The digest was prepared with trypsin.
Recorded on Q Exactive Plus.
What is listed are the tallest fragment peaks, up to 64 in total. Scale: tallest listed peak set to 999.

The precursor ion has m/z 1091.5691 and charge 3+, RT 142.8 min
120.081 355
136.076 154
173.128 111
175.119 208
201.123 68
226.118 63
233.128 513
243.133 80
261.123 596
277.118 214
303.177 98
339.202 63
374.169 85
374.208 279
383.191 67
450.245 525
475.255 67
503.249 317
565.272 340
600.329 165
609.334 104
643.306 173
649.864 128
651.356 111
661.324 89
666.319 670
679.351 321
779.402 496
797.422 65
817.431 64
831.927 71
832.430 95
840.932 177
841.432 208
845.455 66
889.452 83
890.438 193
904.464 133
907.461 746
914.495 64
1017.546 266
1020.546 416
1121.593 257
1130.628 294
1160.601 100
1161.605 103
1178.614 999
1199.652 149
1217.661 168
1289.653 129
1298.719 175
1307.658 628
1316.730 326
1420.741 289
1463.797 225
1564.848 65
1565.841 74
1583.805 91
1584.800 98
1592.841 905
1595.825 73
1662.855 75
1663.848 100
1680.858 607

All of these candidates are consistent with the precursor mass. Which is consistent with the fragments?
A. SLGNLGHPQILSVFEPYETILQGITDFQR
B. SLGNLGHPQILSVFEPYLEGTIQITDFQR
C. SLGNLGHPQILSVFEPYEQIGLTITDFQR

Final answer: B, SLGNLGHPQILSVFEPYLEGTIQITDFQR. b and y ions matched in the spectrum: 21 for A, 26 for B and 21 for C.

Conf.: near certain
Annotation: imm F = 120.081, imm Y = 136.076, a2 = 173.128, y1 = 175.119, b2 = 201.123, int. PQ = 226.118, int. PY-CO = 233.128, int. LE = 243.133, int. PY = 261.123, int. FE = 277.118, y2 = 303.177, int. PQI = 339.202, int. FEP = 374.169, int. PYL = 374.208, y3 = 450.245, int. EPYL = 503.249, y4 = 565.272, b12-H2O²⁺ = 600.329, b12²⁺ = 609.334, b13-H2O²⁺ = 649.864, a7 = 651.356, y5 = 666.319, b7 = 679.351, y6 = 779.402, y14-H2O²⁺ = 831.927, y14-H2O²⁺ M+1 = 832.430, y14²⁺ = 840.932, y14²⁺ M+1 = 841.432, b16²⁺ = 845.455, y7-H2O = 889.452, y7-NH3 = 890.438, b9 = 904.464, y7 = 907.461, b10 = 1017.546, y8 = 1020.546, y9 = 1121.593, b11 = 1130.628, y10-H2O = 1160.601, y10-H2O M+1 = 1161.605, y10 = 1178.614, b12-H2O = 1199.652, b12 = 1217.661, y11-H2O = 1289.653, b13-H2O = 1298.719, y11 = 1307.658, b13 = 1316.730, y12 = 1420.741, b14 = 1463.797, a15 = 1564.848, a15 M+1 = 1565.841, y13 = 1583.805, y13 M+1 = 1584.800, b15 = 1592.841, y14-H2O = 1662.855, y14-H2O M+1 = 1663.848, y14 = 1680.858